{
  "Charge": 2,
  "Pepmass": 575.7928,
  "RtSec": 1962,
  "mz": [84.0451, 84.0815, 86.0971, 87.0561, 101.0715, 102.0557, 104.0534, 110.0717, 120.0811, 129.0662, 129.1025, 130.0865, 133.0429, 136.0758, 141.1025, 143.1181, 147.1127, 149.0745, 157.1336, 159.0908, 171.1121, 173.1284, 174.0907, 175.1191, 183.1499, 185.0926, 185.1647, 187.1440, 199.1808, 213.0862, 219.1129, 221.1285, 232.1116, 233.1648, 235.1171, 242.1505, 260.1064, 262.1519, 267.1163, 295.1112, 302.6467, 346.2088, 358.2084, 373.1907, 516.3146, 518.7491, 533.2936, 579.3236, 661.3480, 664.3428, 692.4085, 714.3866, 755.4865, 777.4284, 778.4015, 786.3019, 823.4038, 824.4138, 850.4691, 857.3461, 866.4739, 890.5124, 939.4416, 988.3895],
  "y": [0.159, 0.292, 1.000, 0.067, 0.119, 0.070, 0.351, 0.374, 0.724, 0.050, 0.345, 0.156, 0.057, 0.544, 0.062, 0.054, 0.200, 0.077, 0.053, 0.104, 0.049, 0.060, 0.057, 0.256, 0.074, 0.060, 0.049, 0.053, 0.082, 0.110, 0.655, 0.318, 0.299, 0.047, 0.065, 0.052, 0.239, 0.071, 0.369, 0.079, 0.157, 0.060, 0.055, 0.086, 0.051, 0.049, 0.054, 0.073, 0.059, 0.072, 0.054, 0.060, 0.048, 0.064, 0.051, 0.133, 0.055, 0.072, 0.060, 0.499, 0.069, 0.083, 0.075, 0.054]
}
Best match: MQLMMGIAQK
Estimated confidence: 99%
Mods: none
Formula: C48H87N13O13S3
Bonds covered: 5 of 9
Protein: Calpain (EmuJ_000719700, A0A068YBR8)
Organism: Echinococcus multilocularis
Fragment assignments: 84.05 imm. Q-NH3, 84.08 imm. K-NH3, 86.10 imm. L/I, 101.07 imm. Q, 104.05 imm. M, 129.10 y1-H2O, 130.09 y1-NH3, 147.11 y1, 232.11 a2, 242.15 int GIA, 260.11 b2, 346.21 y3, 373.19 b3, 516.31 y5, 778.40 y7

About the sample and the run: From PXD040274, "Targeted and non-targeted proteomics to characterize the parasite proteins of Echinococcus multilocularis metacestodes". Derived from Echinococcus multilocularis. Digestion: trypsin. Fragmentation was done with HCD.